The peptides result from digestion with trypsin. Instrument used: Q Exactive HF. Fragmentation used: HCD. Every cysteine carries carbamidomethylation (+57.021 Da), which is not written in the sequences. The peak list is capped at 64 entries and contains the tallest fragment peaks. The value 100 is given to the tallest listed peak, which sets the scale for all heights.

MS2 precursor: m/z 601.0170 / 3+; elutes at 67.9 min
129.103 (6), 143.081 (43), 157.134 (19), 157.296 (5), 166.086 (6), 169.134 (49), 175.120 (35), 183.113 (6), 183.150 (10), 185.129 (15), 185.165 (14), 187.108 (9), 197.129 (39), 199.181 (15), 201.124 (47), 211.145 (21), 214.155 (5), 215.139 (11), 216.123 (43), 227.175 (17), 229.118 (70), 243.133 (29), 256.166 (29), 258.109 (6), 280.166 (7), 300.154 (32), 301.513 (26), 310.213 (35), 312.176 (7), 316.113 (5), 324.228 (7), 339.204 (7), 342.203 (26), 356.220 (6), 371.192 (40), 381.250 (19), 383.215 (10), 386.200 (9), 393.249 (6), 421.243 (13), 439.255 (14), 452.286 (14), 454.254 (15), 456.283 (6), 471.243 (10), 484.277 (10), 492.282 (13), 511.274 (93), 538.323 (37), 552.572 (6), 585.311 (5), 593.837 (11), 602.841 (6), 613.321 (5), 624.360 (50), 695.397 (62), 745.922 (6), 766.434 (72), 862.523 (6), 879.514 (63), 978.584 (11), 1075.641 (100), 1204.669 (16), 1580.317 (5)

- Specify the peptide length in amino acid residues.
  Peptide length = 18 residues.

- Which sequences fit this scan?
  1. AALDILEPVLAALGAAHR, near certain, 99%

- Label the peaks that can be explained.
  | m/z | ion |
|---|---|
| 175.120 | y1 |
| 312.176 | y2 |
| 383.215 | y3 |
| 454.254 | y4 |
| 511.274 | y5 |
| 624.360 | y6 |
| 695.397 | y7 |
| 766.434 | y8 |
| 879.514 | y9 |
| 978.584 | y10 |
| 1075.641 | y11 |
| 538.323 | y11^2 |
| 1204.669 | y12 |
| 602.841 | y12^2 |
| 143.081 | b2 |
| 256.166 | b3 |
| 371.192 | b4 |
| 484.277 | b5 |
| 593.837 | y12-H2O^2 |
| 456.283 | a5 |
| 157.134 | internal-AL-CO |
| 169.134 | internal-PV-CO |
| 185.129 | internal-AL |
| 197.129 | internal-PV |
| 199.181 | internal-IL-CO |
| 201.124 | internal-LD-CO |
| 215.139 | internal-LE-CO |
| 227.175 | internal-IL |
| 229.118 | internal-LD |
| 243.133 | internal-LE |
| 300.154 | internal-ALD |
| 310.213 | internal-PVL |
| 342.203 | internal-LDI |
| 356.220 | internal-ILE |
| 381.250 | internal-PVLA |
| 439.255 | internal-LEPV |
| 452.286 | internal-PVLAA |
| 471.243 | internal-DILE |

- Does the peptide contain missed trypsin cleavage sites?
  No site was missed.

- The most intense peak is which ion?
  What appears at m/z 1075.641 is y11, namely the last 11 residues (PVLAALGAAHR), charge 1+.